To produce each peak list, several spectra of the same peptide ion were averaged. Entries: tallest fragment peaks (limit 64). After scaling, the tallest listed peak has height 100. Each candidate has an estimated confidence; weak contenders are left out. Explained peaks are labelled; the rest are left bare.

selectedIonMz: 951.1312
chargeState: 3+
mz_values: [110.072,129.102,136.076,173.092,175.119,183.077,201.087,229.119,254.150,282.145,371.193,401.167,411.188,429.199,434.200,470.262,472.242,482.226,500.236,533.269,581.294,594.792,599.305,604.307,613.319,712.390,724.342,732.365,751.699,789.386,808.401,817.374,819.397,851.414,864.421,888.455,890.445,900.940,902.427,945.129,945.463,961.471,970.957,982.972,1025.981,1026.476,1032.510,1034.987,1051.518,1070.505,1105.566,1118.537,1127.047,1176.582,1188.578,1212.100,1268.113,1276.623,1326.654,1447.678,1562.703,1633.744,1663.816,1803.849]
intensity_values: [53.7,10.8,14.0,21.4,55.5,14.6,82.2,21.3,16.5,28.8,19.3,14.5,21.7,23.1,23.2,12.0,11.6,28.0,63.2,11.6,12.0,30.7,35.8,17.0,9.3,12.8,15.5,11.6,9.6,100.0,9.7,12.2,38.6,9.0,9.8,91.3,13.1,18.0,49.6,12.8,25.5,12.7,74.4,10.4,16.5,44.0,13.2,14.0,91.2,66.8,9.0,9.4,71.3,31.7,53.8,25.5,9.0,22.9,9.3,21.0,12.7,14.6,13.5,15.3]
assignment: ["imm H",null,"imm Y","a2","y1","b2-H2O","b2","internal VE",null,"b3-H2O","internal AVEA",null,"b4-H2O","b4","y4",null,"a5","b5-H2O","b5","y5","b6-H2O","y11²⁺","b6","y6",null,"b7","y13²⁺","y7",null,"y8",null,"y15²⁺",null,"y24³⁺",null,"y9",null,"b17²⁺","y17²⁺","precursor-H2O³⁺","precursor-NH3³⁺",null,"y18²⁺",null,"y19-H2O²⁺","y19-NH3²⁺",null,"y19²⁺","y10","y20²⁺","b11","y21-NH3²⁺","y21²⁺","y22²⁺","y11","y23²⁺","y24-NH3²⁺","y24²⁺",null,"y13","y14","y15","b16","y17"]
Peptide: EAVEAVLAQHGLADC[Carbamidomethyl]VHYVGQAVSGDR (confidence 99%)
Modified residues: carbamidomethylation on C15; Formula: C121H191N37O41S; Intensity explained: 89%

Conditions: Sampled organism(s): Escherichia coli. Frag. method: HCD.